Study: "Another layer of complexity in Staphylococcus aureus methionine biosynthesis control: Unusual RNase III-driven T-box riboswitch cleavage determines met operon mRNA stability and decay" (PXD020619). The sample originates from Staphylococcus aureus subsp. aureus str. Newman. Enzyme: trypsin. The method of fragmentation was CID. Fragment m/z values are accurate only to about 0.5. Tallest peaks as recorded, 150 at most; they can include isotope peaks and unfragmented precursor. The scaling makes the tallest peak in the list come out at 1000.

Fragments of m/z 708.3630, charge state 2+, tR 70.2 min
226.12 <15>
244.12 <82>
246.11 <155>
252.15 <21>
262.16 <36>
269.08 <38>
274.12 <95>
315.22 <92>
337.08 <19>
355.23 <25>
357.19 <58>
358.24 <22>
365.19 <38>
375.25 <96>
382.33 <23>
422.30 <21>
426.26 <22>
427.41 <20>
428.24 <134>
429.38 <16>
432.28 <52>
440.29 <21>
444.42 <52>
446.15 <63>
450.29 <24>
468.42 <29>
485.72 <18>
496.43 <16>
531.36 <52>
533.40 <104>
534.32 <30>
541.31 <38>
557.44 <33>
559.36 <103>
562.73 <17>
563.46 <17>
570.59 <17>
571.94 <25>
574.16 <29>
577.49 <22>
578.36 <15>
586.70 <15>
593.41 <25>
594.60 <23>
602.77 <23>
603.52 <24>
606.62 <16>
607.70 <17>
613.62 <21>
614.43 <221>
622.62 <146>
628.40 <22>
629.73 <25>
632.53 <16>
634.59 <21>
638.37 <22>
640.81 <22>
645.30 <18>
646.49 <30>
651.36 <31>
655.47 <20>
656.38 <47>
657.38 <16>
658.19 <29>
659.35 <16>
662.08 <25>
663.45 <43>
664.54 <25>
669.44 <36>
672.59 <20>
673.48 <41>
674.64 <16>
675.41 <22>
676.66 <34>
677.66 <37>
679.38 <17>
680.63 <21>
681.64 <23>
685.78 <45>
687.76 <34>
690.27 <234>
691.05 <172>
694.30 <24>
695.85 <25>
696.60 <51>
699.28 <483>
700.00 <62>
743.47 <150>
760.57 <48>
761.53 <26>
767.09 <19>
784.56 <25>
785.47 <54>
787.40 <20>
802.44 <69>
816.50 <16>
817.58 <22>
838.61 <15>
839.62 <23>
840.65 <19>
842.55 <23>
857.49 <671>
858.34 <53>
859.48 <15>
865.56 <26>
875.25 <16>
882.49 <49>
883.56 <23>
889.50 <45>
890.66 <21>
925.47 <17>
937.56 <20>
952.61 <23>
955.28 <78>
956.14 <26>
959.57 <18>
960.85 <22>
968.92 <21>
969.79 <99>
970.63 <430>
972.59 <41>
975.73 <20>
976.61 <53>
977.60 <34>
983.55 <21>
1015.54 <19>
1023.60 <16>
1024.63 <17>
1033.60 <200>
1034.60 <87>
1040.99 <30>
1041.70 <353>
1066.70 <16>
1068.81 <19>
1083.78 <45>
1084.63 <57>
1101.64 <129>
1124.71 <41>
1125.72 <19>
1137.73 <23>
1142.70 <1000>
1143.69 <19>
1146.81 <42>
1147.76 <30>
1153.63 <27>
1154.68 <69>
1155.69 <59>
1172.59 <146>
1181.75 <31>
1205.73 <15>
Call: C[+57.0215]ITALNEGLEAPK
Assignment confidence: 0.99
Calculated monoisotopic mass: 1414.7126 Da
Precursor mass error: -0.8 ppm
Share of listed intensity explained: 57%
Bond coverage: 10 of 12
Source protein: Aminotransferase (NWMN_0919, A0A0H3K7A7)
Taxon: Staphylococcus aureus
Peak identities: 1142.70 is y11 | 857.49 is y8 | 699.28 is p-H2O²⁺ | 970.63 is y9 | 1041.70 is y10 | 614.43 is y6 | 246.11 is a2 | 743.47 is y7 | 1172.59 is b11 | 428.24 is b4-H2O | 1101.64 is b10 | 559.36 is b5 | 375.25 is b3 | 274.12 is b2 | 315.22 is y3 | 244.12 is y2 | 1154.68 is b11-H2O | 802.44 is b7 | 357.19 is b3-H2O | 1084.63 is b10-NH3 | 785.47 is b7-NH3 | 858.34 is y8 isotope | 444.42 is y4 | 531.36 is a5 | 656.38 is b6-NH3 | 972.59 is b9 | 673.48 is b6 | 1124.71 is y11-H2O | 541.31 is b5-H2O | 557.44 is y5 | 952.61 is y9-H2O | 655.47 is b6-H2O | 1143.69 is y11 isotope | 657.38 is b6-NH3 isotope | 429.38 is b4-H2O isotope | 674.64 is b6 isotope